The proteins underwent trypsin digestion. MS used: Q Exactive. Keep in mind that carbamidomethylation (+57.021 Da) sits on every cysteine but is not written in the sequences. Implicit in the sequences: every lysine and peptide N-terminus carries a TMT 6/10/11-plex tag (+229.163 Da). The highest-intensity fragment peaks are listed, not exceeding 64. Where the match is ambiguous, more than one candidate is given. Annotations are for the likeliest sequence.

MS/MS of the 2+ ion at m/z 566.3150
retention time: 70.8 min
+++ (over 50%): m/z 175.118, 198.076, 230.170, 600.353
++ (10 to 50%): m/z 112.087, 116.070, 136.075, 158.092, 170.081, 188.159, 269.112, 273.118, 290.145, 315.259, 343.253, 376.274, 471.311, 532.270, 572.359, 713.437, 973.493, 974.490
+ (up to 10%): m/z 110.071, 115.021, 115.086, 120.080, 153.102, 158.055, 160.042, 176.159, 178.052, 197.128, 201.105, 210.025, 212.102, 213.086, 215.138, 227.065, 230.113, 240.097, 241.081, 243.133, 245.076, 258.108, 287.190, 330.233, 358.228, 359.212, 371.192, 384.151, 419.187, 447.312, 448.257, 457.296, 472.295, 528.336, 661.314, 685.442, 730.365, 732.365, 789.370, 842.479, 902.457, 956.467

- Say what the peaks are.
  * 112.087 = imm(R-NH3)
* 158.092 = y1-NH3
* 175.118 = y1
* 215.138 = internal EL-CO
* 227.065 = internal ED-H2O
* 230.113 = internal QE-CO
* 230.170 = tag ion
* 240.097 = internal QE-H2O
* 243.133 = internal EL
* 245.076 = internal ED
* 258.108 = internal QE
* 273.118 = y2-NH3
* 290.145 = y2
* 315.259 = a1
* 343.253 = b1
* 371.192 = internal QEL
* 419.187 = y3
* 471.311 = b2
* 532.270 = y4
* 572.359 = a3
* 600.353 = b3
* 661.314 = y5
* 685.442 = a4
* 713.437 = b4
* 789.370 = y6
* 842.479 = b5

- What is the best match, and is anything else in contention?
  IQELEDR
Confidence in the match: 90%
Competing matches: LQEIEDR (5%)